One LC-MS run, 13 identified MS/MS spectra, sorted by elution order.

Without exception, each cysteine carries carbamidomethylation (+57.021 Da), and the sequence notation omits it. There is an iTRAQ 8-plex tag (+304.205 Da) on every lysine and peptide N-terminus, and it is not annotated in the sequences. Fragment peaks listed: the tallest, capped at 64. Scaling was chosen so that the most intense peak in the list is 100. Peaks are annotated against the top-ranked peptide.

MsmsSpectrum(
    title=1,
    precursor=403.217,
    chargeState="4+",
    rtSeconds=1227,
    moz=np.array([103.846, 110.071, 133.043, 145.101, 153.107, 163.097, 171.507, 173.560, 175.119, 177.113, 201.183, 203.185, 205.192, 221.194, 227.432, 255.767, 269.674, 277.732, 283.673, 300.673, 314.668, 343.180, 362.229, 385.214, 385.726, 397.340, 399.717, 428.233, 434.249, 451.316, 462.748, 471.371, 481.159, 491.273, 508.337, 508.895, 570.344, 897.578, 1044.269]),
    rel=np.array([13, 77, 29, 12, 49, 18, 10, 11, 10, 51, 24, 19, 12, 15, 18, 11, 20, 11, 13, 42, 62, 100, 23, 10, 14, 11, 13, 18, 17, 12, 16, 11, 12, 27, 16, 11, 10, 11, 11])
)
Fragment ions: y1 +K 451.316; y2 +G 508.337; b1 +E 434.249; b2 +G 491.273; b3 2+ +H 314.668; b4 2+ +G 343.180; b5 2+ +L 399.717; b6 2+ +G 428.233; b7-H2O 2+ 462.748; H immonium 110.071; C(cam) immonium 133.043
Ranked matches:
1) EGHGLGSCGK (0.99)
Formula: C53[13C]14H112N20[15N]2O21S
Explained intensity: 44%
Precursor neutral mass: 1608.839 Da
Stretches of unproven order: S7-C8

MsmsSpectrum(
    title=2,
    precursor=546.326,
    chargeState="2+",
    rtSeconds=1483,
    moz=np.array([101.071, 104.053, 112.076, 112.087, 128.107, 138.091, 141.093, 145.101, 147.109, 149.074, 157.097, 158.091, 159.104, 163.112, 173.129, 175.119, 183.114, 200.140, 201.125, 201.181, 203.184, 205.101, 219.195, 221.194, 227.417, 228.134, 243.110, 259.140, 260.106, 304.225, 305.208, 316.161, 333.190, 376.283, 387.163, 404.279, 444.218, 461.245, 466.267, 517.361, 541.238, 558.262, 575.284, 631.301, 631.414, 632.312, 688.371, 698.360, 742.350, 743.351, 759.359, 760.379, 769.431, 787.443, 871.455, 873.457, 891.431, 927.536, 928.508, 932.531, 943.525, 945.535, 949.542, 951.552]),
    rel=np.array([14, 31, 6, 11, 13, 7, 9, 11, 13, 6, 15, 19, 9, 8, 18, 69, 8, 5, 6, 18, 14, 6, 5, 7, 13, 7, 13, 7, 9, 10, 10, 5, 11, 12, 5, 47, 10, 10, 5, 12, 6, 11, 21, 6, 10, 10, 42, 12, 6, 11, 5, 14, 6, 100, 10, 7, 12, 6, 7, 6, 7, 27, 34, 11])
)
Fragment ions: y1 +R 175.119; y3 +GT 333.190; y4 +Q 461.245; y5 +N 575.284; y6 +L 688.371; b1 +V 404.279; b2 +L 517.361; b3 +N 631.414; y1-NH3 158.091; y2-NH3 259.140; y3-NH3 316.161; y4-NH3 444.218; y5-NH3 558.262; a1 376.283; Q immonium 101.071; R-NH3 immonium 112.087
Ranked matches:
1) VLNQGTR (0.98)
Formula: C39[13C]7H82N15[15N]O14
Explained intensity: 34%
Precursor neutral mass: 1090.637 Da
Stretches of unproven order: G5-T6

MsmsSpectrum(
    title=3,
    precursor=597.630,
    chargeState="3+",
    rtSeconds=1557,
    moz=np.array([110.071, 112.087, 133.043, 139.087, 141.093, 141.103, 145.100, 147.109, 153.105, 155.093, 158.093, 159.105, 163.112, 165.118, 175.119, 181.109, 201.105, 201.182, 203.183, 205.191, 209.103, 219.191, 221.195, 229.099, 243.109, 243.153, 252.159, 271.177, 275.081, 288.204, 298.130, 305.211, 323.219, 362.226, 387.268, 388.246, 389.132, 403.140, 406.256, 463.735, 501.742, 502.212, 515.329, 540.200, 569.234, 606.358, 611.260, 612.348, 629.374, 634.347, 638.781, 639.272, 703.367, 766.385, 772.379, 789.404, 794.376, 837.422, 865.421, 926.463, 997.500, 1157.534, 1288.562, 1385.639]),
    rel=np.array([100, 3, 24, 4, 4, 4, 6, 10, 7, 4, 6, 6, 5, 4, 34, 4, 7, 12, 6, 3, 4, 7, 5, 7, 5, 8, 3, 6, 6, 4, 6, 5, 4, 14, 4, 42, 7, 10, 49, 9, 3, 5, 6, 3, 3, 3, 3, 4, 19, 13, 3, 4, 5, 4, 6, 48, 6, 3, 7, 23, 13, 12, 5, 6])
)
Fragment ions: y1 +R 175.119; y2 +I 288.204; y3 +V 387.268; y4 +Q 515.329; y5 +N 629.374; y6 +C 789.404; y7 +H 926.463; y7 2+ 463.735; y8 +A 997.500; y9 +C 1157.534; y10 +M 1288.562; y11 +P 1385.639; b1 +T 406.256; b3 +PM 634.347; b4 +C 794.376; b5 +A 865.421; b6 2+ +H 501.742; b8 2+ +CN 638.781; y1-NH3 158.093; y2-NH3 271.177; y5-NH3 612.348; y6-NH3 772.379; a3 606.358; a4 766.385; a5 837.422; internal-AH-CO 181.109; internal-PM-CO 201.105; internal-AH 209.103; internal-PM 229.099; internal-NQ 243.109; internal-CN 275.081; internal-PMC 389.132; internal-CNQ 403.140; internal-HCNQ 540.200; H immonium 110.071; R-NH3 immonium 112.087; C(cam) immonium 133.043; tag ion 305.211
Ranked matches:
1) TPMCAHCNQVIR (0.99)
Formula: C66[13C]7H123N24[15N]O21S3
Explained intensity: 72%
Precursor neutral mass: 1789.868 Da
Stretches of unproven order: none

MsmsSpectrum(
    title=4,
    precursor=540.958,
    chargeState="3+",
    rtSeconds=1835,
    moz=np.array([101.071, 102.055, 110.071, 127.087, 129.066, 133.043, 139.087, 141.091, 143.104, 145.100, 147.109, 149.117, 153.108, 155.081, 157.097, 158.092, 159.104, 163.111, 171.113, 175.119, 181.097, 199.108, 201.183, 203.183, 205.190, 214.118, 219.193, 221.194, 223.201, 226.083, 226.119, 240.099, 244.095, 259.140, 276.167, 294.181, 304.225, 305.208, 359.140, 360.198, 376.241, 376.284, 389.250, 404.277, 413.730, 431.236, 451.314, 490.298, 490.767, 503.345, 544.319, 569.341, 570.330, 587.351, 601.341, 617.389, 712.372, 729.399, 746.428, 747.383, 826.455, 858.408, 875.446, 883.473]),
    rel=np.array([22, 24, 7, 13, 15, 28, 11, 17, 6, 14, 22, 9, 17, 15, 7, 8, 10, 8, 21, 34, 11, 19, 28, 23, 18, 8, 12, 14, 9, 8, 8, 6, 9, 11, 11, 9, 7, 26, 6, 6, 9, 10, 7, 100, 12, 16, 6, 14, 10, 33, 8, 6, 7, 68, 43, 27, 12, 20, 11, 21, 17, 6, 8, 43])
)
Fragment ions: y1 +R 175.119; y2 +T 276.167; y3 +I 389.250; y4 +T 490.298; y5 +P 587.351; y5 2+ 294.181; y6 +C 747.383; y7 +Q 875.446; b1 +V 404.277; b2 +V 503.345; b3 +N 617.389; b4 +E 746.428; y1-NH3 158.092; y2-NH3 259.140; y5-H2O 569.341; y5-NH3 570.330; y7-NH3 858.408; b4-NH3 729.399; a1 376.284; internal-CPT 359.140; Q immonium 101.071; E immonium 102.055; C(cam) immonium 133.043
Ranked matches:
1) VVNEQCPTITR (0.99)
Formula: C61[13C]7H117N20[15N]O22S
Explained intensity: 46%
Precursor neutral mass: 1619.852 Da
Stretches of unproven order: none

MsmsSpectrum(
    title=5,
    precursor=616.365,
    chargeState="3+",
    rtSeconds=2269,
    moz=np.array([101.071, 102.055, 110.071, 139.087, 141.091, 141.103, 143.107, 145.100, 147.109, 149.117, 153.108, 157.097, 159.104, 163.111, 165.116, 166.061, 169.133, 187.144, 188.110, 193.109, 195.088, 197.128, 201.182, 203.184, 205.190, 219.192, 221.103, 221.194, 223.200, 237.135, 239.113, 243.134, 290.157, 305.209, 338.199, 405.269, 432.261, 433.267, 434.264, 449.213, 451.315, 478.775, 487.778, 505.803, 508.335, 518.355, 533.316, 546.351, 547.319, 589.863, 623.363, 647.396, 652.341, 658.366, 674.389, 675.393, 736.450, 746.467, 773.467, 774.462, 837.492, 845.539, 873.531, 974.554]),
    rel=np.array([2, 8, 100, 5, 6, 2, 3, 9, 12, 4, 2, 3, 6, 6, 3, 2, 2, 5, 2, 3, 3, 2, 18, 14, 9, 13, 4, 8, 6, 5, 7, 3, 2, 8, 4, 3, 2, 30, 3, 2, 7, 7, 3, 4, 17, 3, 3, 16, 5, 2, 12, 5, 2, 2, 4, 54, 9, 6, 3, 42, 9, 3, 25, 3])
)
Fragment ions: y1 +K 451.315; y2 +G 508.335; y3 +D 623.363; y4 +L 736.450; y5 +T 837.492; y6 +H 974.554; y6 2+ 487.778; b1 +Q 433.267; b2 +L 546.351; b3 +E 675.393; b4 +V 774.462; b5 +V 873.531; b6 2+ +H 505.803; y6-H2O 2+ 478.775; b3-NH3 658.366; b7-H2O 2+ 547.319; a1 405.269; a2 518.355; a3 647.396; a4 746.467; a5 845.539; internal-HT-H2O 221.103; internal-VH 237.135; internal-HT 239.113; internal-LE 243.134; Q immonium 101.071; E immonium 102.055; H immonium 110.071; tag ion 305.209
Ranked matches:
1) QLEVVHTLDGK (0.99)
Formula: C68[13C]14H139N21[15N]2O24
Explained intensity: 70%
Precursor neutral mass: 1846.073 Da
Stretches of unproven order: none

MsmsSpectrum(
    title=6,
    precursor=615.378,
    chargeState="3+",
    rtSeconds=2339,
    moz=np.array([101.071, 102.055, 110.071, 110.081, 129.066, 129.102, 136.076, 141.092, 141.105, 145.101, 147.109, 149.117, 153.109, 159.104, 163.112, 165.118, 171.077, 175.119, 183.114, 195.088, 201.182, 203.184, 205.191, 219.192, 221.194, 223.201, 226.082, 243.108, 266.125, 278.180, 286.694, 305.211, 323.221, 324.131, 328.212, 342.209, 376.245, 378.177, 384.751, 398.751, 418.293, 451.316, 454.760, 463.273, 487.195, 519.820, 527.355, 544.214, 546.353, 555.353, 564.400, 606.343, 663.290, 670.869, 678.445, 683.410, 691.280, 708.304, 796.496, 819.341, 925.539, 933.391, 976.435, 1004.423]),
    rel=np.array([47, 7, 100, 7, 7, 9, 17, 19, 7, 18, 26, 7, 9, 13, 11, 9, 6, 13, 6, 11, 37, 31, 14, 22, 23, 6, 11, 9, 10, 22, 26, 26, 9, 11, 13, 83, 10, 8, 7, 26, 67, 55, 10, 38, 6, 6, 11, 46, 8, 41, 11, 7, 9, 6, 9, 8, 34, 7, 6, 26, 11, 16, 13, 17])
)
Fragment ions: y1 +K 451.316; y2 +I 564.400; y3 +N 678.445; b1 +I 418.293; b2 +H 555.353; b2 2+ 278.180; b3 +Q 683.410; b3 2+ 342.209; b4 +L 796.496; b4 2+ 398.751; b5 +E 925.539; b5 2+ 463.273; b5-NH3 2+ 454.760; a2 527.355; internal-QN 243.108; internal-HQ 266.125; Q immonium 101.071; E immonium 102.055; H immonium 110.071; tag ion 305.211
Ranked matches:
1) IHQLELQNIK (0.99)
Formula: C69[13C]14H142N22[15N]2O22
Explained intensity: 49%
Precursor neutral mass: 1843.112 Da
Stretches of unproven order: L6-Q7

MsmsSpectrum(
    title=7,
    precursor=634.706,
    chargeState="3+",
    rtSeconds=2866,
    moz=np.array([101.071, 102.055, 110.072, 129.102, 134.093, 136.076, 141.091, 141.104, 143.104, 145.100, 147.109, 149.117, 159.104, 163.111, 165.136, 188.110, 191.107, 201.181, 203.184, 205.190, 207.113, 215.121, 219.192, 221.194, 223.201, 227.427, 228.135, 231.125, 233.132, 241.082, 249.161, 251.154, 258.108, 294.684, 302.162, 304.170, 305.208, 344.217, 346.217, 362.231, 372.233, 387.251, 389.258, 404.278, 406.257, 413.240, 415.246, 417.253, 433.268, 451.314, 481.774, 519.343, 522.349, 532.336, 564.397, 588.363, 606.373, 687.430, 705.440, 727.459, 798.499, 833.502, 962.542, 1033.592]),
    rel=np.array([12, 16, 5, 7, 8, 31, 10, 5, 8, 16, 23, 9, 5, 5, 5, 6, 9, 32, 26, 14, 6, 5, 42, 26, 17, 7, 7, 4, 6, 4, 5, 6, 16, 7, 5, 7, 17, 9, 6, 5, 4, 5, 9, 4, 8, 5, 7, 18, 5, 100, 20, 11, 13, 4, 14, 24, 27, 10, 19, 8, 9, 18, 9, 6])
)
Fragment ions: y1 +K 451.314; y2 +L 564.397; y3 +Y 727.459; y4 +A 798.499; b1 +T 406.257; b2 +L 519.343; b3 +S 606.373; b4 +V 705.440; b5 +Q 833.502; b6 +E 962.542; b7 +A 1033.592; b3-H2O 588.363; b4-H2O 687.430; Q immonium 101.071; E immonium 102.055; Y immonium 136.076; tag ion 305.208
Ranked matches:
1) TLSVQEAAAYLK (0.99)
Formula: C72[13C]14H144N20[15N]2O25
Explained intensity: 42%
Precursor neutral mass: 1901.096 Da
Stretches of unproven order: none

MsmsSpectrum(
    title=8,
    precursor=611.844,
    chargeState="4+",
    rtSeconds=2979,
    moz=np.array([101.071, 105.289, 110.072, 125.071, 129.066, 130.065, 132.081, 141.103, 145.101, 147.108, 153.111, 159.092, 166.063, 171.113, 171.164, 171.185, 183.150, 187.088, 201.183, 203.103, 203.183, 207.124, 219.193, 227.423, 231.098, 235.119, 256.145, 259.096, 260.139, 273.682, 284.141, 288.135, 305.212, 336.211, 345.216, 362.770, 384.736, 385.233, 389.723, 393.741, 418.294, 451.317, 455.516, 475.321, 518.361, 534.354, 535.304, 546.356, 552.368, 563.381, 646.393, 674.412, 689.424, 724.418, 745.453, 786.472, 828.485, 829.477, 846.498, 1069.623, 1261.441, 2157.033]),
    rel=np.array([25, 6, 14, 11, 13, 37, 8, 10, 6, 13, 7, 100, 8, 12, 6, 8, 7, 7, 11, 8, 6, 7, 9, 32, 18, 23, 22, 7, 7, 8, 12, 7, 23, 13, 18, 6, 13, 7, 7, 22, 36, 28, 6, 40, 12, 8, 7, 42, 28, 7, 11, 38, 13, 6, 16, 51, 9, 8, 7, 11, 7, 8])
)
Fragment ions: y1 +K 451.317; y2 +T 552.368; y3 +H 689.424; y3 2+ 345.216; y4 +P 786.472; y4 2+ 393.741; y6 +PW 1069.623; y6 2+ 535.304; b1 +L 418.294; b2 +G 475.321; b3 +A 546.356; b4 +Q 674.412; b5 +A 745.453; b6 +T 846.498; y2-H2O 534.354; y3-H2O 2+ 336.211; y4-H2O 2+ 384.736; y4-NH3 2+ 385.233; b6-H2O 828.485; b6-NH3 829.477; a3 518.361; internal-GA 129.066; internal-TE-CO 203.103; internal-PH-CO 207.124; internal-TE 231.098; internal-PH 235.119; internal-PW-CO 256.145; internal-TW-CO 260.139; internal-PW 284.141; internal-TW 288.135; Q immonium 101.071; H immonium 110.072; W immonium 159.092; tag ion 305.212
Ranked matches:
1) LGAQATWTELPWPHTK (0.99)
Formula: C100[13C]14H174N28[15N]2O29
Explained intensity: 72%
Precursor neutral mass: 2443.347 Da
Stretches of unproven order: W7-L10, P11-W12

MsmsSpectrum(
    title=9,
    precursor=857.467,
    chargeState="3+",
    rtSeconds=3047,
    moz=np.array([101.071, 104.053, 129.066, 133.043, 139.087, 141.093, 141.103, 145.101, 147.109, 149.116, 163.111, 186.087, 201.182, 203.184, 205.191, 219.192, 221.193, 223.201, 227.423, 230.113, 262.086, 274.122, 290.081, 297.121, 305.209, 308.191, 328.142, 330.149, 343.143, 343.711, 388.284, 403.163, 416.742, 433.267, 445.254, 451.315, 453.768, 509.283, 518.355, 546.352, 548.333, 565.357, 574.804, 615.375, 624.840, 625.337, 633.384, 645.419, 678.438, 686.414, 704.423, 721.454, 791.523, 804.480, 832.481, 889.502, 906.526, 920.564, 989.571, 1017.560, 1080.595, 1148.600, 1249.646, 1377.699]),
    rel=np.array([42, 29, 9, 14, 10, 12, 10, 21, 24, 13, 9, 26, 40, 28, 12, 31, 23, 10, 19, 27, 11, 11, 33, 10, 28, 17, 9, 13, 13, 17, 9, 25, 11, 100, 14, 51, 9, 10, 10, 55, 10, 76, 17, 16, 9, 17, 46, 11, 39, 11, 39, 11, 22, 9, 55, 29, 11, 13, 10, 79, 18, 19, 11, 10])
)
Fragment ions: y1 +K 451.315; y2 +N 565.357; y3 +I 678.438; y4 +L 791.523; y5 +E 920.564; y6 +C 1080.595; b1 +Q 433.267; b2 +L 546.352; b3 +S 633.384; b4 +A 704.423; b5 +Q 832.481; b6 +G 889.502; b7 +Q 1017.560; b8 +M 1148.600; b9 +T 1249.646; b10 +Q 1377.699; y2-NH3 548.333; b3-H2O 615.375; b4-H2O 686.414; a2 518.355; a5 804.480; internal-QG 186.087; internal-TQ 230.113; internal-CE-CO 262.086; internal-LC 274.122; internal-CE 290.081; internal-LCE 403.163; Q immonium 101.071; M immonium 104.053; C(cam) immonium 133.043; tag ion 305.209
Ranked matches:
1) QLSAQGQMTQLCELINK (0.99)
Formula: C95[13C]14H188N30[15N]2O34S2
Explained intensity: 66%
Precursor neutral mass: 2569.379 Da
Stretches of unproven order: none

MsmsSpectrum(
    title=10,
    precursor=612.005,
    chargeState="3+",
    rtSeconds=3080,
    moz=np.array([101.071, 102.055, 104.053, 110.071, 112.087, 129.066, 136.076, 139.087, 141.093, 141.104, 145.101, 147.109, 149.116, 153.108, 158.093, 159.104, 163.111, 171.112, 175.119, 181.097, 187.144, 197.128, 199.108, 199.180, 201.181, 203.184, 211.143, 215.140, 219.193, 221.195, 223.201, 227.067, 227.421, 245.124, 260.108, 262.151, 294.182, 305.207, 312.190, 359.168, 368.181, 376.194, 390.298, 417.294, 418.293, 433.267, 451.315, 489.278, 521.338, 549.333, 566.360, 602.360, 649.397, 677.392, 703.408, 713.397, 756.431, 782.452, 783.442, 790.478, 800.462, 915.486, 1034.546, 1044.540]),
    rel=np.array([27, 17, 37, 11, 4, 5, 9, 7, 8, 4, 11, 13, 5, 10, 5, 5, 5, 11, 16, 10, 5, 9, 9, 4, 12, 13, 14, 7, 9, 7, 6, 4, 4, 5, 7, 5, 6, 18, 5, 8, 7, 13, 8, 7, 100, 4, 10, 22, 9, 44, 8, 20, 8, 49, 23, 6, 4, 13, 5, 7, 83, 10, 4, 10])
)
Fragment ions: y1 +R 175.119; y2 +S 262.151; y3 +N 376.194; y4 +L 489.278; y5 +L 602.360; y6 +T 703.408; y7 +P 800.462; y8 +D 915.486; y9 +E 1044.540; b1 +L 418.293; b2 +M 549.333; b3 +Q 677.392; b4 +I 790.478; b6 +ED 1034.546; y1-NH3 158.093; y2-NH3 245.124; y3-NH3 359.168; y7-H2O 782.452; y7-NH3 783.442; a1 390.298; a2 521.338; a3 649.397; internal-PT-CO 171.112; internal-PT-H2O 181.097; internal-TL-CO 187.144; internal-TL-H2O 197.128; internal-PT 199.108; internal-TL 215.140; internal-MQ 260.108; internal-PTL-H2O 294.182; internal-PTL 312.190; Q immonium 101.071; E immonium 102.055; M immonium 104.053; R-NH3 immonium 112.087
Ranked matches:
1) LMQIEDPTLLNSR (0.99)
Formula: C72[13C]7H136N21[15N]O25S
Explained intensity: 73%
Precursor neutral mass: 1832.993 Da
Stretches of unproven order: none

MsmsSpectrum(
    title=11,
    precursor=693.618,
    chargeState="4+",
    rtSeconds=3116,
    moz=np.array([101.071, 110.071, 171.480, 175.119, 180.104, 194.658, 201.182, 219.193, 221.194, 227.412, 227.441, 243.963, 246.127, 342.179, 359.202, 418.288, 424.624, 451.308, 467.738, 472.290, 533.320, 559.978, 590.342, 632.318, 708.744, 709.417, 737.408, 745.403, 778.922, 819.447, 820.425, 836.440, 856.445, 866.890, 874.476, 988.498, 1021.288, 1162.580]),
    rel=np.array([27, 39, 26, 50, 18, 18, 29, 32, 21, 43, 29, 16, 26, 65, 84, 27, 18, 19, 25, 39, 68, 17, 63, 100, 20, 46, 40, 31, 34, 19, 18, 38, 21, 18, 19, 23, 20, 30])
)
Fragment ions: y1 +R 175.119; y3 +PS 359.202; y3 2+ 180.104; y4 +L 472.290; y5 +C 632.318; y6 +I 745.403; y8 +DQ 988.498; b2 +LD 533.320; b3 +G 590.342; b4 +F 737.408; b12 2+ 778.922; y3-NH3 342.179; y7-NH3 856.445; a4 709.417; Q immonium 101.071
Ranked matches:
1) LDGFPPGRPSLDNLDQICLPSR (0.90)
Formula: C114[13C]7H195N34[15N]O37S
Explained intensity: 56%
Precursor neutral mass: 2770.443 Da
Stretches of unproven order: L1-D2, P5-D12, N13-L14, D15-Q16, P20-S21

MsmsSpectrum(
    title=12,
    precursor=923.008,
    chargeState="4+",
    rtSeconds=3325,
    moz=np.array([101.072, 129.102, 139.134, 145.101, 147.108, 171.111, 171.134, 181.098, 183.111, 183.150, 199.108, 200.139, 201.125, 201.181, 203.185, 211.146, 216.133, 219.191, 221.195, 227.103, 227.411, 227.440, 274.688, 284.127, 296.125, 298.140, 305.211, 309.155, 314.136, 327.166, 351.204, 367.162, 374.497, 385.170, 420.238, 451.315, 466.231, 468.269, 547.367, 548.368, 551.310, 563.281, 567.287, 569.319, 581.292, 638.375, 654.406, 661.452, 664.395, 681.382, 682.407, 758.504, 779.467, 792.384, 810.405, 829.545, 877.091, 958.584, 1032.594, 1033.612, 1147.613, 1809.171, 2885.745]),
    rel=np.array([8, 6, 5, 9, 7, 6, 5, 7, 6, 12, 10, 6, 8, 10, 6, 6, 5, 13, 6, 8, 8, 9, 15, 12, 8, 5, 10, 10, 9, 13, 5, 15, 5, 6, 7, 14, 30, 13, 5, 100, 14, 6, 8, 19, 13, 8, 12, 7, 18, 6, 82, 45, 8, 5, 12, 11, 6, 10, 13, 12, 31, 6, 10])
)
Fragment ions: y1 +K 451.315; y2 +P 548.368; y2 2+ 274.688; y3 +L 661.452; y4 +P 758.504; y5 +A 829.545; y6 +E 958.584; b1 +Y 468.269; b2 +T 569.319; b3 +L 682.407; b4 +P 779.467; b7 +PGV 1032.594; b8 +D 1147.613; b2-H2O 551.310; b3-H2O 664.395; a3 654.406; internal-PT-CO 171.111; internal-PT-H2O 181.098; internal-PT 199.108; internal-PE 227.103; internal-EAP 298.140; internal-PTQ-H2O 309.155; internal-PTQ 327.166; internal-PPGV 351.204; internal-PEGT 385.170; internal-PPGVD 466.231; internal-PPGVDP 563.281; Q immonium 101.072; tag ion 305.211
Ranked matches:
1) YTLPPGVDPTQVSSSLSPEGTLTVEAPLPK (0.90)
Formula: C152[13C]14H270N38[15N]2O53
Explained intensity: 66%
Precursor neutral mass: 3688.003 Da
Stretches of unproven order: P5-V7, P9-V24

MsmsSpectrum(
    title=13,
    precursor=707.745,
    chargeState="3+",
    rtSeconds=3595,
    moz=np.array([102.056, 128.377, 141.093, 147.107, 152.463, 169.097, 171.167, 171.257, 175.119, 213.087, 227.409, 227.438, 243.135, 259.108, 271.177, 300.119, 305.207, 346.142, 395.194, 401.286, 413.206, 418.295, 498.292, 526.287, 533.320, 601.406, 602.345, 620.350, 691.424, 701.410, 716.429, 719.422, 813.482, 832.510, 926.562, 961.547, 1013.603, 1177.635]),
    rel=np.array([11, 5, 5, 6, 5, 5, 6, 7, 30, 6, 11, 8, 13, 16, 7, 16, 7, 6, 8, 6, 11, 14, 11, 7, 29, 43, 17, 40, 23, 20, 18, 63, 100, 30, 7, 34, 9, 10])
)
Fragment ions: y1 +R 175.119; y3 +LI 401.286; y5 +SL 601.406; y6 +D 716.429; y7 +P 813.482; y8 +I 926.562; y9 +S 1013.603; b1 +L 418.295; b2 +D 533.320; b3 +S 620.350; b4 +V 719.422; b5 +I 832.510; b6 +E 961.547; y2-NH3 271.177; y9-H2O 2+ 498.292; b3-H2O 602.345; b4-H2O 701.410; b8-H2O 1177.635; a4 691.424; internal-PD 213.087; internal-IE 243.135; internal-PDS 300.119; internal-PDSLL 526.287; E immonium 102.056
Ranked matches:
1) LDSVIEFSIPDSLLIR (0.90)
Formula: C90[13C]7H161N22[15N]O29
Explained intensity: 84%
Precursor neutral mass: 2120.213 Da
Stretches of unproven order: S12-L13

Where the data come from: Organism of origin: Capra hircus. Sample details: strain: Anhui white goat; material: ovary; itraq mix: prepubertal and pubertal ovaries. The protein sample was treated with trypsin for digestion. The mass spectrometer used for acquisition was Q Exactive HF.